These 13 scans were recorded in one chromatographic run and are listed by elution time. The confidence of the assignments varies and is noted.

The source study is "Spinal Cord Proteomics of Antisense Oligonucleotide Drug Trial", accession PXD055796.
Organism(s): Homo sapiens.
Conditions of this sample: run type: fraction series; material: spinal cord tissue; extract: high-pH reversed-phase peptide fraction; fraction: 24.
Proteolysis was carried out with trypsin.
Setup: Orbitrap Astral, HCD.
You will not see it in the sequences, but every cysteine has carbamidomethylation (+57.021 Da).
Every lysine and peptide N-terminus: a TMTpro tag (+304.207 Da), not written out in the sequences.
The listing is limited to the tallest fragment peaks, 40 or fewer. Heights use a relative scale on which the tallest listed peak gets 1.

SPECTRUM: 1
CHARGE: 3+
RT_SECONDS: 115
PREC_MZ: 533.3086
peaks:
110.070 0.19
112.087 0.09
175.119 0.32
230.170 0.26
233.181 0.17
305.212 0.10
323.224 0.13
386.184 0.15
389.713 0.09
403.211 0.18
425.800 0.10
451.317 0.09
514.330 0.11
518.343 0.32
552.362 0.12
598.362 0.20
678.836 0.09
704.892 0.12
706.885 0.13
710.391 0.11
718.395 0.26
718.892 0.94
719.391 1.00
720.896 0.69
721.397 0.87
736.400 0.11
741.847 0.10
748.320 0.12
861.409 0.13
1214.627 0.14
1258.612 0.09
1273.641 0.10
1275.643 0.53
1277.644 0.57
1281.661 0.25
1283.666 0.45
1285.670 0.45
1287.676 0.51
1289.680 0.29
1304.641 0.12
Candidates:
1. KIGQCPMR - 90%
Error: -3.1 ppm
Bonds covered: 5 of 7
Protein's organism: Homo sapiens
Annotated peaks: 175.119 y1 | 403.211 y3 | 748.320 y6 | 861.409 y7 | 425.800 b2^2+ | 518.343 b4^2+ | 598.362 b5^2+ | 386.184 y3-NH3 | 112.087 Imm-R-NH3 | 305.212 whole tag

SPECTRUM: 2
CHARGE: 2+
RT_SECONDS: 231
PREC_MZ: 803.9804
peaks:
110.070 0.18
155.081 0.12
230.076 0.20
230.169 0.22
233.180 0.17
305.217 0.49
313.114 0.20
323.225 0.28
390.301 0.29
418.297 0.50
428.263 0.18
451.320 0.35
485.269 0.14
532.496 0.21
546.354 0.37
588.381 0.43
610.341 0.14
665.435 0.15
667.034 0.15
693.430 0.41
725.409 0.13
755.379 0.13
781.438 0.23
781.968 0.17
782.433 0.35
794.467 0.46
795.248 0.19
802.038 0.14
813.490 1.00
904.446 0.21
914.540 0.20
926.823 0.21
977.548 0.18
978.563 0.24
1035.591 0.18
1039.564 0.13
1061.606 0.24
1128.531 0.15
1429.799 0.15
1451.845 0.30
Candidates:
1. LQFTPQHK - 99%
Error: -1.6 ppm
Bonds covered: 6 of 7
Protein's organism: Homo sapiens
Annotated peaks: 451.320 y1 | 588.381 y2 | 813.490 y4 | 914.540 y5 | 1061.606 y6 | 418.297 b1 | 546.354 b2 | 693.430 b3 | 794.467 b4 | 390.301 a1 | 665.435 a3 | 110.070 Imm-H

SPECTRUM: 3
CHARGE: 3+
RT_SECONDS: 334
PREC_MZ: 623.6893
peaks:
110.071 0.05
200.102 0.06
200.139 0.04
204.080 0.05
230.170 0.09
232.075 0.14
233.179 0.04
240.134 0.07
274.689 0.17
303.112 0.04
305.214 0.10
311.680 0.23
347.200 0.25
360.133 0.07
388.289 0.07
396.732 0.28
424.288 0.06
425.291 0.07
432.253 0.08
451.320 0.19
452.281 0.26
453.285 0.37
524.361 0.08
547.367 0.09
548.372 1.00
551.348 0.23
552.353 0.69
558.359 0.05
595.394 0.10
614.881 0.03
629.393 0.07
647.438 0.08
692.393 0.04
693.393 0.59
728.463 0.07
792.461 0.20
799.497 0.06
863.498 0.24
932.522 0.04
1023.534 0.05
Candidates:
1. M(ox)VAAVACAQVPK - 99%
Error: -2.6 ppm
Bonds covered: 7 of 11
Protein's organism: Homo sapiens
Annotated peaks: 451.320 y1 | 548.372 y2 | 274.689 y2^2+ | 647.438 y3 | 693.393 b4 | 792.461 b5 | 863.498 b6 | 1023.534 b7 | 558.359 b3-CH4SO | 629.393 b4-CH4SO | 728.463 b5-CH4SO | 799.497 b6-CH4SO | 303.112 internal ACA | 360.133 internal CAQ | 305.214 whole tag

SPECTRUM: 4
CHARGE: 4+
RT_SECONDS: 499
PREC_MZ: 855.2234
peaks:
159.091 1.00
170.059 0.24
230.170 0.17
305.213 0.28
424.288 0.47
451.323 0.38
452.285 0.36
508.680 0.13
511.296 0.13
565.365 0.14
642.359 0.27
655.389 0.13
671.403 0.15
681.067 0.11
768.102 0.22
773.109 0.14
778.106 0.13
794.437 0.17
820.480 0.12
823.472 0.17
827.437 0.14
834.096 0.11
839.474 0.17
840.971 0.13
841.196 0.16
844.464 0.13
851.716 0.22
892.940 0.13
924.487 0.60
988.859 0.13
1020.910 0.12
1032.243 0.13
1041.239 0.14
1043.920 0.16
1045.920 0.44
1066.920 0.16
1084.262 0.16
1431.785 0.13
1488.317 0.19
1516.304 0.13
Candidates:
1. KVQQELSRPGM(ox)LEM(ox)LLPGQPEAVAR - 60%
Annotated peaks: 642.359 y6 | 827.437 y8 | 924.487 y9 | 794.437 b15^3+ | 305.213 whole tag

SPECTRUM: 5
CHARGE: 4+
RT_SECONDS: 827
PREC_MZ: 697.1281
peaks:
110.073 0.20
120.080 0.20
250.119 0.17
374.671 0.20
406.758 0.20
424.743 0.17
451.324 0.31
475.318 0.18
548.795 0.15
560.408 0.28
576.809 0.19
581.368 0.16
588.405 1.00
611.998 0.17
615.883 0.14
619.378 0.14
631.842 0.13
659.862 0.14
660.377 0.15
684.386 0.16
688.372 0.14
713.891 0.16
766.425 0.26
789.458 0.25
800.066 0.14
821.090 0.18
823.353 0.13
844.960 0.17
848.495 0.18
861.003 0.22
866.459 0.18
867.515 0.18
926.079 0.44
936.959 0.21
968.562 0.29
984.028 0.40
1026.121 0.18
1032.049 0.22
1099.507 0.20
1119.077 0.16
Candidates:
1. LGIPM(ox)SVLM(ox)GANIASEVADEK - 90%
Error: -2.4 ppm
Bonds covered: 5 of 20
Protein's organism: Homo sapiens
Annotated peaks: 451.324 y1 | 766.425 y4 | 576.809 y8^2+ | 475.318 b2 | 588.405 b3 | 424.743 y5-NH3^2+ | 560.408 a3

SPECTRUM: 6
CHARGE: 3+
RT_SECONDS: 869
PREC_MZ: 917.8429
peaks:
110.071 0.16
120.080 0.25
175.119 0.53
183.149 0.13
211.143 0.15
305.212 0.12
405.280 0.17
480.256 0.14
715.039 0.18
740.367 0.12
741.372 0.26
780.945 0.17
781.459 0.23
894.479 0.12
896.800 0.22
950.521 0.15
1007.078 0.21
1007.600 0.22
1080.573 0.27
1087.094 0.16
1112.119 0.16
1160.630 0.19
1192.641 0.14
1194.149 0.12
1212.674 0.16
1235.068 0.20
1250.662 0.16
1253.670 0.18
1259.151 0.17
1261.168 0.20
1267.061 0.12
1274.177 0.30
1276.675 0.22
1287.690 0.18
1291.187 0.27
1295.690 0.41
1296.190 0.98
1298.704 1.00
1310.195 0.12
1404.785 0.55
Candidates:
1. QFCPILERPLISYTLQALER - 90%
Error: -1.6 ppm
Bonds covered: 5 of 19
Protein's organism: Homo sapiens
Annotated peaks: 175.119 y1 | 1080.573 y9 | 740.367 b3 | 950.521 b5 | 1192.641 b7 | 405.280 a1 | 120.080 Imm-F

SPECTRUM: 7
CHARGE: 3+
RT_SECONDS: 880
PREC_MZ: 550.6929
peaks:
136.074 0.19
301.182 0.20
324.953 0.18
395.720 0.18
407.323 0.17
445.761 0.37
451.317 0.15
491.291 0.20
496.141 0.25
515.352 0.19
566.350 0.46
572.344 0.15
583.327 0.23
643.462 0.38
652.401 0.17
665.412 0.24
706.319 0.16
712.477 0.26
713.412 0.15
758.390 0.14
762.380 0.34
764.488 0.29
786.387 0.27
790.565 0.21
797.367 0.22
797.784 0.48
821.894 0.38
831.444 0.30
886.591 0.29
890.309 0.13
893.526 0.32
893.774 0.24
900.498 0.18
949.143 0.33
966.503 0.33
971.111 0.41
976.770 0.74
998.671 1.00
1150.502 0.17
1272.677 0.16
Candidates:
1. LLLLEVVDK - 99%
Error: -3.4 ppm
Bonds covered: 5 of 8
Protein's organism: Homo sapiens
Annotated peaks: 451.317 y1 | 566.350 y2 | 665.412 y3 | 764.488 y4 | 893.526 y5 | 886.591 b5

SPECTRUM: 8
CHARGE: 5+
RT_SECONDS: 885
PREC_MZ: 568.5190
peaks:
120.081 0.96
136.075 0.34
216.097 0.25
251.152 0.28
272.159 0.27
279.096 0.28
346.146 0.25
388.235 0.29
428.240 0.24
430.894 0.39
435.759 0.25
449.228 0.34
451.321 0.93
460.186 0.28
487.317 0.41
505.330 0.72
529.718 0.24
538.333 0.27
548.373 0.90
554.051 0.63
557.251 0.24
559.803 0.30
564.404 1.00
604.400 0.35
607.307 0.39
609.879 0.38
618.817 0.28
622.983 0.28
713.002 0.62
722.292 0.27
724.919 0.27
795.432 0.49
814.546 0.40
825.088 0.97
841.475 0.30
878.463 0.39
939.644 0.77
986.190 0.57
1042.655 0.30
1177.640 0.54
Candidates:
1. VTVNTNMVDLNDYLQHILK - 90%
Error: -0.7 ppm
Bonds covered: 6 of 18
Protein's organism: Homo sapiens
Annotated peaks: 451.321 y1 | 564.404 y2 | 814.546 y4 | 609.879 y7^2+ | 505.330 b2 | 604.400 b3 | 487.317 b2-H2O | 346.146 internal MVD | 460.186 internal NMVD | 136.075 Imm-Y

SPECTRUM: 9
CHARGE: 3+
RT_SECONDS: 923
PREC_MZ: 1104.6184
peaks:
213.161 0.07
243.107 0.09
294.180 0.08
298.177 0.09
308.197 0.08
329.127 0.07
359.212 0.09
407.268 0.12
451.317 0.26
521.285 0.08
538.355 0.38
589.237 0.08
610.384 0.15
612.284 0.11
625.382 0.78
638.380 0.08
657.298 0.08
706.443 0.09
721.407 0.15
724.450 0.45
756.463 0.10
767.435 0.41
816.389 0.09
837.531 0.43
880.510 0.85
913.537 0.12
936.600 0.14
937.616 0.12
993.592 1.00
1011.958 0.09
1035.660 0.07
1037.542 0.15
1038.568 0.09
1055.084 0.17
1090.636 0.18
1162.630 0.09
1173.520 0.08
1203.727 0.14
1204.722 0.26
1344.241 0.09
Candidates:
1. YGIEILPLPVMGGQSQSSDVVIVSSK - 99%
Error: -0.3 ppm
Bonds covered: 13 of 25
Protein's organism: Homo sapiens
Annotated peaks: 451.317 y1 | 538.355 y2 | 625.382 y3 | 724.450 y4 | 837.531 y5 | 936.600 y6 | 1035.660 y7 | 638.380 b3 | 767.435 b4 | 880.510 b5 | 993.592 b6 | 1090.636 b7 | 1203.727 b8 | 706.443 y4-H2O | 610.384 a3 | 213.161 internal VI | 243.107 internal GGQ | 308.197 internal PLP

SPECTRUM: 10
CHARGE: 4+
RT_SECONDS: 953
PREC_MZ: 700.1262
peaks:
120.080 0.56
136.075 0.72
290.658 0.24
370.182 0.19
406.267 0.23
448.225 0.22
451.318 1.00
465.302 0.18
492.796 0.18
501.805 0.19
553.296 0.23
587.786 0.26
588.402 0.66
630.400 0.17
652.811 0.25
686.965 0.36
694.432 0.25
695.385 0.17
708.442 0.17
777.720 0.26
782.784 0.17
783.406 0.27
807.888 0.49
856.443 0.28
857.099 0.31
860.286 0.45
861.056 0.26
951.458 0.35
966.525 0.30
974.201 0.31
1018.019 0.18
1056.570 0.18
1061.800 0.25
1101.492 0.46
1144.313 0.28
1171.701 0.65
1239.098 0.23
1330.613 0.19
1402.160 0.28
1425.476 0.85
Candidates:
1. TM(ox)ADSSYNLEVQNILSFLK - 60%
Annotated peaks: 451.318 y1 | 406.267 b1 | 553.296 b2 | 120.080 Imm-F | 136.075 Imm-Y

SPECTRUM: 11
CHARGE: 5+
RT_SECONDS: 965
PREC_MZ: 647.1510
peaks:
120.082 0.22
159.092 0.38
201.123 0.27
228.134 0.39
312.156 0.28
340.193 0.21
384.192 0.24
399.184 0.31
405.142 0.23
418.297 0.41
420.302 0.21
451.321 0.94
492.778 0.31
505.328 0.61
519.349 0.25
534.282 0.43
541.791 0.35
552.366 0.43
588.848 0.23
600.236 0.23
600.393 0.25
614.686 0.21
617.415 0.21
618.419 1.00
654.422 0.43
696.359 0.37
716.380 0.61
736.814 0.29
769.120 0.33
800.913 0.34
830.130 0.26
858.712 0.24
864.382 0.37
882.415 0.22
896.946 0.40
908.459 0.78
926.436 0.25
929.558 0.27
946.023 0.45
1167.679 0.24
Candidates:
1. ISIPVDISDSDMM(ox)LNIINSSITTK - 45%
2. ISIPVDISDSDM(ox)MLNIINSSITTK - 45%
Positional isomers that this scan does not fully resolve.
Protein's organism: Homo sapiens
Annotated peaks, taking the likeliest candidate: 451.321 y1 | 552.366 y2 | 1167.679 y8 | 418.297 b1 | 505.328 b2 | 929.558 b6 | 312.156 internal PVD

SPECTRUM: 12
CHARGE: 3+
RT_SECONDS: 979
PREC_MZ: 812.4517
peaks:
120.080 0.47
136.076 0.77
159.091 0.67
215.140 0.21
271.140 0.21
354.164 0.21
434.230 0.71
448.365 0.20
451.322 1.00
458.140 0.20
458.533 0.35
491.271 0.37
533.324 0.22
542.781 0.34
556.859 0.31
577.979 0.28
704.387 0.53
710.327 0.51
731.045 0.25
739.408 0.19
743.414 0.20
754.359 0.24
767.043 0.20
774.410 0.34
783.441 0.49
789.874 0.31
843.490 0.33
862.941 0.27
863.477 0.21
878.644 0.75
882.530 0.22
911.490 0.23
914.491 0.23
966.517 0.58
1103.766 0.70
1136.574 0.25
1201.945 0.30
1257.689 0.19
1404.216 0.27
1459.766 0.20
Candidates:
1. GNVEYVVLLDWFSSAK - 90%
Error: -2.5 ppm
Bonds covered: 5 of 15
Protein's organism: Homo sapiens
Annotated peaks: 451.322 y1 | 843.490 y5 | 1257.689 y8 | 704.387 b4 | 966.517 b6 | 120.080 Imm-F | 136.076 Imm-Y | 159.091 Imm-W

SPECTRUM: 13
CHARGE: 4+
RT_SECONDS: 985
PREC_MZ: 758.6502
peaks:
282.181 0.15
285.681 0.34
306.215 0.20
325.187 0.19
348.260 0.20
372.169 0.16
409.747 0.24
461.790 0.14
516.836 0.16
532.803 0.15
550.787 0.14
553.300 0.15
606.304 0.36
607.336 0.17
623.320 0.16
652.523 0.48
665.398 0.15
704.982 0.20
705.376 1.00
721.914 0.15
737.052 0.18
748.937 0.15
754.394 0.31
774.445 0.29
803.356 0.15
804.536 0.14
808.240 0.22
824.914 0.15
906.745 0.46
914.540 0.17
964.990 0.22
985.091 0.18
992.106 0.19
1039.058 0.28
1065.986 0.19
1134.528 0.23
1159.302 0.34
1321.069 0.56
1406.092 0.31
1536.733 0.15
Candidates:
1. DDAVPNLIQLITNSVEMHAYTVQR - 60%
Annotated peaks: 1134.528 y9 | 824.914 y14^2+ | 606.304 b3 | 705.376 b4 | 754.394 precursor-NH3^4+ | 325.187 internal PNL | 372.169 internal HAY